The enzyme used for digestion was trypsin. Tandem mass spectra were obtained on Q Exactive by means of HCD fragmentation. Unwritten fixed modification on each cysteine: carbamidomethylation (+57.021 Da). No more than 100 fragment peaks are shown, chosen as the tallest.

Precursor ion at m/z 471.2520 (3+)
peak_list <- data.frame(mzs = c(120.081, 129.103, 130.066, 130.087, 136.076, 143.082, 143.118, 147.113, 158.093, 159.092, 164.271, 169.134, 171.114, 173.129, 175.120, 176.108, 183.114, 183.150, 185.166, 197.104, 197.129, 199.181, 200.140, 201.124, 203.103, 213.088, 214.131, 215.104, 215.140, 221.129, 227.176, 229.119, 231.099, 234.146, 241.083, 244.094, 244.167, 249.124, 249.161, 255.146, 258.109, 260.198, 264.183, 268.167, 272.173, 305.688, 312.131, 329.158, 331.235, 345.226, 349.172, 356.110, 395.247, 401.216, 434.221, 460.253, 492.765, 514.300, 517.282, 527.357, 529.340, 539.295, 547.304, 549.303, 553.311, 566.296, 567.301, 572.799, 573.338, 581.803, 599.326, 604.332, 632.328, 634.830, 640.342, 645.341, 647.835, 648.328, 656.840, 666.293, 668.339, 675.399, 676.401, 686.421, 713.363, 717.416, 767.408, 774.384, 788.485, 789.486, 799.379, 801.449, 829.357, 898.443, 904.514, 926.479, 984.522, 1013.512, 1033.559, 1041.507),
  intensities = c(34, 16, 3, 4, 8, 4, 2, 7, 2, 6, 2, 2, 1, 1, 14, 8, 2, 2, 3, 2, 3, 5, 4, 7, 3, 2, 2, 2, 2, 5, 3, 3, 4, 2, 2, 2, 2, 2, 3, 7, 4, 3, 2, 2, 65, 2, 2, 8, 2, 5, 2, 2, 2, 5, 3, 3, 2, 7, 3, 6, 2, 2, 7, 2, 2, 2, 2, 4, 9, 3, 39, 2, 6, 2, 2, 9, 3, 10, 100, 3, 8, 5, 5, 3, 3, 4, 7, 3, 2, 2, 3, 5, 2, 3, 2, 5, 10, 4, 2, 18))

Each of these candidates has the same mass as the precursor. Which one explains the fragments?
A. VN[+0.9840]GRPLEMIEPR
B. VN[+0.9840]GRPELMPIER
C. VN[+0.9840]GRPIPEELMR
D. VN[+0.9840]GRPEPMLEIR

VN[+0.9840]GRPLEMIEPR (A).

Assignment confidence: near certain
Peak identities:
- 158.093: y1-NH3+
- 175.120: y1+
- 214.131: int(GR)
- 215.104: b2+
- 255.146: y2-NH3+
- 272.173: y2+
- 329.158: int(N[+0.9840]GR)
- 401.216: y3+
- 492.765: y8++
- 514.300: y4+
- 599.326: y10++
- 645.341: y5+
- 647.835: y11-H2O++
- 648.328: y11-NH3++
- 656.840: y11++
- 767.408: b7+
- 774.384: y6+
- 898.443: b8+
- 984.522: y8+